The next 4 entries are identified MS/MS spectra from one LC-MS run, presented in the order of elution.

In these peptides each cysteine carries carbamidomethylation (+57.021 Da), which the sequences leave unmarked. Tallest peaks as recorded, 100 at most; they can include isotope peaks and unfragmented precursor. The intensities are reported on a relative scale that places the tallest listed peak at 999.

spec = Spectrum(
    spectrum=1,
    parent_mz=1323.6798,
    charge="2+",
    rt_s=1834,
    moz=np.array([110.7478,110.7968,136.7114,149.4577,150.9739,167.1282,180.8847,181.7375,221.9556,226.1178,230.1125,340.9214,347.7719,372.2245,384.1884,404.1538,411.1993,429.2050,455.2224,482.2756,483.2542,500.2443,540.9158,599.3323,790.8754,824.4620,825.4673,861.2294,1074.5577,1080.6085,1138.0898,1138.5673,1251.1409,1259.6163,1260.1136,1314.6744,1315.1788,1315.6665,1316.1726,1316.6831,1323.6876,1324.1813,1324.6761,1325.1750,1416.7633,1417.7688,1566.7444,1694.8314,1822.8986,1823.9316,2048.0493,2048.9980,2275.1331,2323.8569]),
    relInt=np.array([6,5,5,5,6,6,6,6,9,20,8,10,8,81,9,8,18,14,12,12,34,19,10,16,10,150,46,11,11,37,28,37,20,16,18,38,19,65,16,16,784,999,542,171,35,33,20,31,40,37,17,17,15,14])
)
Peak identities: 226.1178 is internal PQ, 372.2245 is y3, 411.1993 is b6-H2O, 429.2050 is b6, 483.2542 is y4-NH3, 500.2443 is b7, 824.4620 is y7, 825.4673 is y7 isotope, 1080.6085 is y10, 1138.0898 is b24++, 1314.6744 is parent-H2O++, 1315.1788 is parent-H2O++ isotope, 1416.7633 is y13, 1417.7688 is y13 isotope, 1566.7444 is b17, 1694.8314 is b19, 1822.8986 is b20, 2048.0493 is y19, 2275.1331 is b24
Top candidate: SGAAAAAVTTETAQHAQGAKPQVQPQK (90%)
Chemical formula: C111H184N36O39
Neutral mass: 2645.345 Da

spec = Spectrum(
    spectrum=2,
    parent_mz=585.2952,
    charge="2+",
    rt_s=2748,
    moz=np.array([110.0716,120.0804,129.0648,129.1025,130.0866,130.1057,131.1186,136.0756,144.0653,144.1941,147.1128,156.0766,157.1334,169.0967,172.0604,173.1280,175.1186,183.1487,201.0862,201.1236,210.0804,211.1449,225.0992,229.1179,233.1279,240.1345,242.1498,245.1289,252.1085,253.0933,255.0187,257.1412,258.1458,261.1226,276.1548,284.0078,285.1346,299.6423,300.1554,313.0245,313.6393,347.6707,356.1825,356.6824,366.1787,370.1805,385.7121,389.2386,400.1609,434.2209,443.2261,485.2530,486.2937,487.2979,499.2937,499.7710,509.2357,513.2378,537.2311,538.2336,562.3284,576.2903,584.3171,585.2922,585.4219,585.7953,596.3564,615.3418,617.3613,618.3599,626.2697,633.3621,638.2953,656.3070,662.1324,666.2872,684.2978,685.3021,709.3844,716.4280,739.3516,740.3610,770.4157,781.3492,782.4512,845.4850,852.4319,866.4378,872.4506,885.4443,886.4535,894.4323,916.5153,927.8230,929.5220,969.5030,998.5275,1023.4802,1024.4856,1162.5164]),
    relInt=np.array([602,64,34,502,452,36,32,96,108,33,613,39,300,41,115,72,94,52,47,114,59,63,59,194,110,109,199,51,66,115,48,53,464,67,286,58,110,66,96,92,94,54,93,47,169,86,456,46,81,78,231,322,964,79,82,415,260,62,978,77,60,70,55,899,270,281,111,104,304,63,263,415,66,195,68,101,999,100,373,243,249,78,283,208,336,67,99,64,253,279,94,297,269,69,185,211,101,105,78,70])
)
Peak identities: 110.0716 is imm H, 120.0804 is imm F, 129.1025 is y1-H2O, 130.0866 is y1-NH3, 130.1057 is y1-H2O isotope, 144.0653 is a1, 147.1128 is y1, 172.0604 is b1, 183.1487 is internal PL-CO, 201.1236 is internal LD-CO, 211.1449 is internal PL, 225.0992 is internal DH-CO, 229.1179 is internal LD, 245.1289 is internal FP, 253.0933 is internal DH, 257.1412 is internal HF-CO, 258.1458 is y2-H2O, 276.1548 is y2, 285.1346 is internal HF, 366.1787 is internal LDH, 385.7121 is y6++, 389.2386 is y3, 400.1609 is internal DHF, 434.2209 is y7-H2O++, 443.2261 is y7++, 486.2937 is y4, 487.2979 is y4 isotope, 499.7710 is y8++, 509.2357 is a4, 537.2311 is b4, 538.2336 is b4 isotope, 576.2903 is parent-H2O++, 585.2922 is parent++, 585.7953 is parent++ isotope, 615.3418 is y5-H2O, 633.3621 is y5, 656.3070 is a5, 666.2872 is b5-H2O, 684.2978 is b5, 685.3021 is b5 isotope, 770.4157 is y6, 781.3492 is b6, 866.4378 is a7, 885.4443 is y7, 886.4535 is y7 isotope, 894.4323 is b7, 998.5275 is y8, 1023.4802 is b8, 1024.4856 is b8 isotope
Top candidate: [Acetyl]-ELDHFPLEK (99%)
Chemical formula: C54H80N12O17
Neutral mass: 1168.576 Da

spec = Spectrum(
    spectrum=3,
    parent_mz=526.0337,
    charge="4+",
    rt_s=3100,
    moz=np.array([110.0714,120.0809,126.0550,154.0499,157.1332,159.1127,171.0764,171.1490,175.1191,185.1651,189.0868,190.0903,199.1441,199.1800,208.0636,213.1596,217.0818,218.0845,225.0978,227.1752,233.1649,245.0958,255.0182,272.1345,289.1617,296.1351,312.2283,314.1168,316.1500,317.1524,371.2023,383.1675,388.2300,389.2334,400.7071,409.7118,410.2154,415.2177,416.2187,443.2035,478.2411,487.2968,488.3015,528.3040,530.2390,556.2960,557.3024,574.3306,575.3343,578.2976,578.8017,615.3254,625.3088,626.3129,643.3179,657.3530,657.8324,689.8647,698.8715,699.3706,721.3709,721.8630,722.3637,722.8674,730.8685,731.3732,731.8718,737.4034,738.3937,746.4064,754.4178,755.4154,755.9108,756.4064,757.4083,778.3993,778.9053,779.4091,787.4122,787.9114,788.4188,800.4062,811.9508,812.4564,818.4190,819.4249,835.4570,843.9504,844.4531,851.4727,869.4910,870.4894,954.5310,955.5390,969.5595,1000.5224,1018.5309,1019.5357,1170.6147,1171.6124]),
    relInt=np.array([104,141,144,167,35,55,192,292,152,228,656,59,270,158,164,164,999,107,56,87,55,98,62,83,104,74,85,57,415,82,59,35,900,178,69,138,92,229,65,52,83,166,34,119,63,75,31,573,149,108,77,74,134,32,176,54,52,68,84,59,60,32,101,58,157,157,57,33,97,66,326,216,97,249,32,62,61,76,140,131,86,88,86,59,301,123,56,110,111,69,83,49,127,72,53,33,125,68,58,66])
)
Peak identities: 110.0714 is imm H, 120.0809 is imm F, 171.1490 is internal VV-CO, 175.1191 is y1, 185.1651 is internal VI-CO, 189.0868 is a2, 190.0903 is a2 isotope, 199.1441 is internal VV, 199.1800 is internal IL-CO, 213.1596 is internal VI, 217.0818 is b2, 218.0845 is b2 isotope, 225.0978 is internal HS, 227.1752 is internal IL, 245.0958 is internal PM[Oxidation], 272.1345 is y2-NH3, 289.1617 is y2, 296.1351 is internal SAH, 312.2283 is internal VVI, 316.1500 is b3, 317.1524 is b3 isotope, 371.2023 is y3-NH3, 383.1675 is internal SAHS, 388.2300 is y3, 389.2334 is y3 isotope, 400.7071 is y7-H2O++, 409.7118 is y7++, 410.2154 is y7++ isotope, 415.2177 is b4, 416.2187 is b4 isotope, 443.2035 is internal FSAH, 487.2968 is y4, 488.3015 is y4 isotope, 528.3040 is b5, 574.3306 is y5, 575.3343 is y5 isotope, 578.2976 is y10++, 578.8017 is y10++ isotope, 698.8715 is y13-CH4SO++, 699.3706 is y13-CH4SO++ isotope, 721.3709 is y6, 721.8630 is y13-H2O++, 722.3637 is y13-NH3++, 722.8674 is y13-NH3++ isotope, 730.8685 is y13++, 731.3732 is y13++ isotope, 731.8718 is y13++ 2nd isotope, 754.4178 is y7-CH4SO, 755.4154 is y14-CH4SO++, 755.9108 is y14-CH4SO++ isotope, 778.3993 is y14-H2O++, 778.9053 is y14-H2O++ isotope, 779.4091 is y14-H2O++ 2nd isotope, 787.4122 is y14++, 787.9114 is y14++ isotope, 788.4188 is y14++ 2nd isotope, 800.4062 is y7-H2O, 811.9508 is y15-CH4SO++, 812.4564 is y15-CH4SO++ isotope, 818.4190 is y7, 819.4249 is y7 isotope, 843.9504 is y15++, 844.4531 is y15++ isotope, 954.5310 is y9-CH4SO, 955.5390 is y9-CH4SO isotope, 1000.5224 is y9-H2O, 1018.5309 is y9, 1019.5357 is y9 isotope, 1170.6147 is b11, 1171.6124 is b11 isotope
Top candidate: SEVVILFSAHSLPM[Oxidation]SVVNR (99%)
Chemical formula: C93H153N25O28S
Neutral mass: 2100.106 Da

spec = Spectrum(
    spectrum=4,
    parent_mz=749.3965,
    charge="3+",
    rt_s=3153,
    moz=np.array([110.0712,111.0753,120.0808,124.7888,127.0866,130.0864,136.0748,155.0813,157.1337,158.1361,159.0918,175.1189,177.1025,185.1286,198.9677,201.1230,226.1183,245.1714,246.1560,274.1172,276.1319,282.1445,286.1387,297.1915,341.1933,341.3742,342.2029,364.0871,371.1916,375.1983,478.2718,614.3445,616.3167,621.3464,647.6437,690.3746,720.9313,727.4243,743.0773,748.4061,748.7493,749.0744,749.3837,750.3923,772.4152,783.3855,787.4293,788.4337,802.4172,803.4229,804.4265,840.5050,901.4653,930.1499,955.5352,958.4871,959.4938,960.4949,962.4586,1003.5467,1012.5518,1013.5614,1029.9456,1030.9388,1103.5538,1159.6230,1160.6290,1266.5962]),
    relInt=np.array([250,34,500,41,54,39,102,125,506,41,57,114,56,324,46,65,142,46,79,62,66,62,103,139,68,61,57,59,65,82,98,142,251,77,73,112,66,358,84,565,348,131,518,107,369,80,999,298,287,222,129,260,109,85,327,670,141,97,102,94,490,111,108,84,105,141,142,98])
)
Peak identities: 120.0808 is imm F, 175.1189 is y1, 246.1560 is y2, 276.1319 is internal FQ, 286.1387 is internal LDG, 342.2029 is internal LLD, 375.1983 is y3, 478.2718 is b9++, 614.3445 is b6, 690.3746 is y6, 727.4243 is b7, 787.4293 is y7, 788.4337 is y7 isotope, 840.5050 is b8, 901.4653 is y8, 955.5352 is b9, 958.4871 is y9, 959.4938 is y9 isotope, 960.4949 is y9 2nd isotope, 1012.5518 is b10, 1013.5614 is b10 isotope, 1159.6230 is b11, 1160.6290 is b11 isotope
Top candidate: RPVGGFLLDGFQGNPTTLEAR via the M+1 peak (90%)
Chemical formula: C100H157N29O30
Neutral mass: 2245.168 Da (M+1 peak)

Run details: The sample originates from Homo sapiens. Cleaved with trypsin. Fragmentation = HCD.